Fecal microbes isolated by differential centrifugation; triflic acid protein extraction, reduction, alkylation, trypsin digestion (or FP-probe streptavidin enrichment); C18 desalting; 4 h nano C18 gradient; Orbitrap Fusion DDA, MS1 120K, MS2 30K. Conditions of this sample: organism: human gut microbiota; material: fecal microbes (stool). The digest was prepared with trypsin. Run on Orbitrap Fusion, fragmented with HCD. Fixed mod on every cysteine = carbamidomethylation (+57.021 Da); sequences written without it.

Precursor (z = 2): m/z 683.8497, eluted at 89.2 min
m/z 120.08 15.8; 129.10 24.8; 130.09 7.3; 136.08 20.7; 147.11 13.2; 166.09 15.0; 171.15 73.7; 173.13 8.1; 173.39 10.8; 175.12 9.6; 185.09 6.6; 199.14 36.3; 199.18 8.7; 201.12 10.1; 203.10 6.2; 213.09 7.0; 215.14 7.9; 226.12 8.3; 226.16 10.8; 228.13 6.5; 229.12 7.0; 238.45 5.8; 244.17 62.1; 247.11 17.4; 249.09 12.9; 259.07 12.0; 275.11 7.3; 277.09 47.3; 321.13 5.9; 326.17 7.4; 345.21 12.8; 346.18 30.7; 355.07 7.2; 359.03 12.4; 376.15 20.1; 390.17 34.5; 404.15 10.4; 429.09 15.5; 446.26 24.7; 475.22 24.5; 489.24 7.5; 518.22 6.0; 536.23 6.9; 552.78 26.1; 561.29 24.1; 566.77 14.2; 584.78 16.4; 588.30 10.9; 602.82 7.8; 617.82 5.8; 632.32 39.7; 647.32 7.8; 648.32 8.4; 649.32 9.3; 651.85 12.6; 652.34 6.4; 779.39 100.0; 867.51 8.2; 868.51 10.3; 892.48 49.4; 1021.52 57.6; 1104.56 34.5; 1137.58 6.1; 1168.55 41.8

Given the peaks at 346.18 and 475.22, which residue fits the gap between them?
The residue matching the gap of 129.04 is glutamate (E), residue mass 129.04.

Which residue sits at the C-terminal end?
Residue: lysine (K).

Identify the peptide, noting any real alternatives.
VVM[+15.9949]ELFADTTPK
Confidence: 99%

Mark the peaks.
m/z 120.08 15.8 immonium F; 129.10 24.8 y1-H2O; 130.09 7.3 y1-NH3; 136.08 20.7 ?; 147.11 13.2 y1; 166.09 15.0 ?; 171.15 73.7 a2; 173.13 8.1 ?; 173.39 10.8 ?; 175.12 9.6 ?; 185.09 6.6 internal-TT-H2O; 199.14 36.3 b2; 199.18 8.7 ?; 201.12 10.1 ?; 203.10 6.2 internal-TT; 213.09 7.0 ?; 215.14 7.9 ?; 226.12 8.3 ?; 226.16 10.8 y2-H2O; 228.13 6.5 ?; 229.12 7.0 ?; 238.45 5.8 ?; 244.17 62.1 y2; 247.11 17.4 internal-VM[+15.9949]; 249.09 12.9 internal-M[+15.9949]E-CO; 259.07 12.0 internal-M[+15.9949]E-H2O; 275.11 7.3 ?; 277.09 47.3 internal-M[+15.9949]E; 321.13 5.9 ?; 326.17 7.4 ?; 345.21 12.8 y3; 346.18 30.7 b3; 355.07 7.2 ?; 359.03 12.4 ?; 376.15 20.1 internal-VM[+15.9949]E; 390.17 34.5 internal-M[+15.9949]EL; 404.15 10.4 ?; 429.09 15.5 ?; 446.26 24.7 y4; 475.22 24.5 b4; 489.24 7.5 internal-VM[+15.9949]EL; 518.22 6.0 ?; 536.23 6.9 ?; 552.78 26.1 y10-CH4SO 2+; 561.29 24.1 y5; 566.77 14.2 ?; 584.78 16.4 y10 2+; 588.30 10.9 b5; 602.82 7.8 ?; 617.82 5.8 ?; 632.32 39.7 y6; 647.32 7.8 ?; 648.32 8.4 ?; 649.32 9.3 ?; 651.85 12.6 precursor-CH4SO 2+; 652.34 6.4 ?; 779.39 100.0 y7; 867.51 8.2 ?; 868.51 10.3 ?; 892.48 49.4 y8; 1021.52 57.6 y9; 1104.56 34.5 y10-CH4SO; 1137.58 6.1 ?; 1168.55 41.8 y10

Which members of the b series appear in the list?
b2, b3, b4 and b5.